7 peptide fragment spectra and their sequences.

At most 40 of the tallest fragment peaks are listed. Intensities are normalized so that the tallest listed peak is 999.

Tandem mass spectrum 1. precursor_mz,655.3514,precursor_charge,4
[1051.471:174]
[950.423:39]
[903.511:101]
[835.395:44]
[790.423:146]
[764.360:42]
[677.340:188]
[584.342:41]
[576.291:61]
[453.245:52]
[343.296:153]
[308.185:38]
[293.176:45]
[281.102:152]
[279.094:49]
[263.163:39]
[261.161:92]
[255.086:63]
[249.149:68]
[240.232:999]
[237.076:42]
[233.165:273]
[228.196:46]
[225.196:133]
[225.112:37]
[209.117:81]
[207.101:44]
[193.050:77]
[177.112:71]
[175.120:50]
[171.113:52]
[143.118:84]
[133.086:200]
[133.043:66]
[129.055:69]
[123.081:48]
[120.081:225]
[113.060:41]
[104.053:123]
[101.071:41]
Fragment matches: y1 +R at 175.12, y4 +QC[+57.0215]L at 576.29, y5 +T at 677.34, y6 +L at 790.42, y7 +L at 903.51, b2 +AV at 171.11, b6 at 584.34, b5-H2O at 453.25, a2 at 143.12, Imm-Q at 101.07, Imm-M at 104.05, Imm-C(cam) at 133.04
Assignment: AVQTAILGGAMSVVSAC[+57.0215]VLLTQC[+57.0215]LR
Probability correct: 90%
Could also be: none close
Modifications: carbamidomethylation on C17 and carbamidomethylation on C23
Precursor mass error: +0.4 ppm
Share of listed intensity explained: 23%
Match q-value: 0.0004
Protein match: Talin rod domain-containing protein 1 (TLNRD1, Q9H1K6)
Protein positions: 283-307
Measured neutral mass: 2617.376 Da

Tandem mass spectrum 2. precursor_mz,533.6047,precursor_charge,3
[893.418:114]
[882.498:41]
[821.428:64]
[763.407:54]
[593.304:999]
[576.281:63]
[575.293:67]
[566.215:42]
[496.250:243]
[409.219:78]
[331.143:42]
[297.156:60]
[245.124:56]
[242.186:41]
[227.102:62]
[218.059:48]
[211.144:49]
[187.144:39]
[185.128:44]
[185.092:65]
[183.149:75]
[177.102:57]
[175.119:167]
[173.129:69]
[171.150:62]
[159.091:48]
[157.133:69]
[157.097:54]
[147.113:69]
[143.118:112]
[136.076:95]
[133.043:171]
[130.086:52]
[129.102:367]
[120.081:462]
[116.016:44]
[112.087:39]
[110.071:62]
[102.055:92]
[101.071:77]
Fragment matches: y1 +R at 175.12, y3 +FS at 409.22, y4 +S at 496.25, y5 +P at 593.30, y5^2 at 297.16, y7 +GL at 763.41, b2 +LK at 242.19, b8 at 893.42, y2-NH3 at 245.12, y5-H2O at 575.29, y5-NH3 at 576.28, PS-CO internal at 157.10, LP-CO internal at 183.15, PS internal at 185.09, LP internal at 211.14, C[+57.0215]G internal at 218.06, C[+57.0215]GL internal at 331.14, Imm-E at 102.06, Imm-R-NH3 at 112.09, Imm-F at 120.08, Imm-C(cam) at 133.04
Assignment: LKTEGFC[+57.0215]GLPSFSR
Probability correct: 99%
Could also be: none close
Modifications: carbamidomethylation on C7
Precursor mass error: +0.0 ppm
Share of listed intensity explained: 67%
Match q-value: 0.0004
Protein match: Alpha-ketoglutarate-dependent dioxygenase alkB homolog 4 (ALKBH4, Q9NXW9)
Protein positions: 120-133
Measured neutral mass: 1597.792 Da

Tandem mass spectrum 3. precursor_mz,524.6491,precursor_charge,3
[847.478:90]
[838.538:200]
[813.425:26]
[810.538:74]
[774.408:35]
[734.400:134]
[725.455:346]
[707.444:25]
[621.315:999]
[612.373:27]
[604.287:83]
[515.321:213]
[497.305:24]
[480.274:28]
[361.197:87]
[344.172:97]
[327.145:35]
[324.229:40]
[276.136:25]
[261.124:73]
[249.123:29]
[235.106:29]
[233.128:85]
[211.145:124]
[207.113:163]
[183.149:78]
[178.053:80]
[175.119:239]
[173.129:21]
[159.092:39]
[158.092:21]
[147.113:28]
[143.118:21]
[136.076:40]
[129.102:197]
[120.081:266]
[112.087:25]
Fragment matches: y1 +R at 175.12, y2 +W at 361.20, y4 +PY at 621.32, y5 +L at 734.40, y6 +L at 847.48, b5 at 515.32, b6 +P at 612.37, b7 +L at 725.46, b8 +L at 838.54, y1-NH3 at 158.09, y2-NH3 at 344.17, y4-NH3 at 604.29, b2-NH3 at 211.15, b5-H2O at 497.31, b7-H2O at 707.44, PY-CO internal at 233.13, PY internal at 261.12, LPL internal at 324.23, Imm-R-NH3 at 112.09, Imm-Y at 136.08, Imm-W at 159.09
Assignment: KVSSLPLLLPYWR
Probability correct: 99%
Could also be: none close
Modifications: none
Precursor mass error: +1.2 ppm
Share of listed intensity explained: 73%
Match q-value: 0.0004
Protein match: Isoamyl acetate-hydrolyzing esterase 1 homolog (IAH1, Q2TAA2)
Protein positions: 219-231
Measured neutral mass: 1570.925 Da

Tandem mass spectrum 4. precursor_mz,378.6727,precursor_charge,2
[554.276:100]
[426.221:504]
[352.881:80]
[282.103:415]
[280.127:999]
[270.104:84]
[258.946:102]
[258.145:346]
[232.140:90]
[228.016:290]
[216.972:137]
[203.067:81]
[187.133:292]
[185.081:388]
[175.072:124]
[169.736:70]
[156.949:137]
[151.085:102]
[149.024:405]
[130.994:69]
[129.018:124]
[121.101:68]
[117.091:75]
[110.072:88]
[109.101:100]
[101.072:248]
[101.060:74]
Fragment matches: y2 +GR at 232.14, y4 +GH at 426.22, y5 +Q at 554.28, b2 +DS at 203.07, a2 at 175.07, Imm-Q at 101.07, Imm-H at 110.07
Assignment: DSQGHGR
Probability correct: 90%
Could also be: none close
Modifications: none
Precursor mass error: -0.3 ppm
Share of listed intensity explained: 22%
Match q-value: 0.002
Protein match: Matrin-3 (MATR3, P43243)
Protein positions: 13-19
Measured neutral mass: 755.331 Da

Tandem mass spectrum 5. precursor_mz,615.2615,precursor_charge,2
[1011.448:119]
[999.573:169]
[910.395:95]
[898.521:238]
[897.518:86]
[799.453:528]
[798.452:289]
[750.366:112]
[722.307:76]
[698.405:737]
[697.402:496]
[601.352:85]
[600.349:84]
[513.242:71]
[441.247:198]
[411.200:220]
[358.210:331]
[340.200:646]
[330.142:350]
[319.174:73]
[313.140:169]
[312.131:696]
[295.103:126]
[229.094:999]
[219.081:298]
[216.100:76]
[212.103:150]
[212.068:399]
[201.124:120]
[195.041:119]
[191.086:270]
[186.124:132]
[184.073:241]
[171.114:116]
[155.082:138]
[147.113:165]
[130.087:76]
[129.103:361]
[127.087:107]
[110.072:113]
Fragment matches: y1 +K at 147.11, y7 at 750.37, y8 +C[+57.0215] at 910.40, y9 +T at 1011.45, b2 +M[+15.9949]A at 219.08, y1-H2O at 129.10, y1-NH3 at 130.09, b2-CH4SO at 155.08, a2 at 191.09
Assignment: M[+15.9949]ATC[+57.0215]SSDQSVK
Probability correct: 90%
Could also be: none close
Modifications: oxidation on M1 and carbamidomethylation on C4
Precursor mass error: +1.7 ppm
Share of listed intensity explained: 17%
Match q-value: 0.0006
Protein match: Nucleoporin SEH1 (SEH1L, Q96EE3)
Protein positions: 27-37
Measured neutral mass: 1228.508 Da

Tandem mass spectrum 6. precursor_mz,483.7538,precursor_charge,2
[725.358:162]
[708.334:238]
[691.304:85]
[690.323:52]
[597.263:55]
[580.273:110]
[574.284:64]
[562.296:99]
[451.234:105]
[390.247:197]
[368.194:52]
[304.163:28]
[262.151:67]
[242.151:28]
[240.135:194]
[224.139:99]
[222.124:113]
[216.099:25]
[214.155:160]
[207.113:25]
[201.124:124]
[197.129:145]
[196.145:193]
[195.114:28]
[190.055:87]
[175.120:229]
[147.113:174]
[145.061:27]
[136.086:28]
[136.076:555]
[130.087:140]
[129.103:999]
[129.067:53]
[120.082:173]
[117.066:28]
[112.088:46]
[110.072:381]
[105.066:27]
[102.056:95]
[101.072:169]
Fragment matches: y1 +K at 147.11, y3 +SR at 390.25, y5 +GD at 562.30, y6 +Y at 725.36, b2 +QL at 242.15, y1-H2O at 129.10, y1-NH3 at 130.09, y6-NH3 at 708.33, b2-H2O at 224.14, a1 at 101.07, a2 at 214.16, Imm-R-NH3 at 112.09, Imm-Y at 136.08
Assignment: QLYGDSRK
Probability correct: 95%
Could also be: none close
Modifications: none
Precursor mass error: +0.0 ppm
Share of listed intensity explained: 54%
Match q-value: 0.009
Protein match: Cerebral cavernous malformations 2 protein (CCM2, Q9BSQ5)
Protein positions: 340-347
Measured neutral mass: 965.493 Da

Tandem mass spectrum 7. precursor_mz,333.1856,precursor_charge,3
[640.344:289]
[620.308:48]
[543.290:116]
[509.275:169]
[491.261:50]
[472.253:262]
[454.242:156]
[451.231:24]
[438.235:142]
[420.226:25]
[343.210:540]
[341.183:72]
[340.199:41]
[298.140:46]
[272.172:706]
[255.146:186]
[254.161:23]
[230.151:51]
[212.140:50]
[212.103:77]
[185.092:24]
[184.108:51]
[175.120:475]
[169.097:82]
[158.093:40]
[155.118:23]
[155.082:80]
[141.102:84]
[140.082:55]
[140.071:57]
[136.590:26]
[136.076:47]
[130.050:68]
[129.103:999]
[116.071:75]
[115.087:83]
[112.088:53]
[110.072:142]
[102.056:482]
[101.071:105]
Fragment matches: y1 +R at 175.12, y2 +P at 272.17, y2^2 at 136.59, y3 +A at 343.21, y4 +E at 472.25, y5 +A at 543.29, y6 +P at 640.34, y1-NH3 at 158.09, y2-H2O at 254.16, y2-NH3 at 255.15, y4-H2O at 454.24, b2-H2O at 212.10, b3-H2O at 340.20, b3-NH3 at 341.18, b4-NH3 at 438.24, b5-NH3 at 509.28, a1 at 101.07, PA-CO internal at 141.10, PA internal at 169.10, TK-H2O internal at 212.14, TK internal at 230.15, PAE internal at 298.14, Imm-E at 102.06, Imm-R-NH3 at 112.09
Assignment: QTKPAEAPR
Probability correct: 99%
Could also be: none close
Modifications: none
Precursor mass error: -0.3 ppm
Share of listed intensity explained: 70%
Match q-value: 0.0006
Protein match: Protein RRP5 homolog (PDCD11, Q14690)
Protein positions: 1522-1530
Measured neutral mass: 996.535 Da

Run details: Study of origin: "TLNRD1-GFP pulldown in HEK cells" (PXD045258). The analysed material came from Homo sapiens. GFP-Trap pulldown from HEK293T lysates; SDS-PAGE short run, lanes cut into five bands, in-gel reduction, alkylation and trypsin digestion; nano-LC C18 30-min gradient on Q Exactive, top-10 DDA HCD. Recorded for this sample: strain: HEK293T; material: cell lysate; genotype: transient expression of GFP-TLNRD1; treatment: GFP-TLNRD1 bait; medium: DMEM with 10% fetal bovine serum; extract: GFP-Trap pulldown. The digesting enzyme was trypsin. For these measurements the instrument was Orbitrap Fusion Lumos and fragmentation was done by HCD.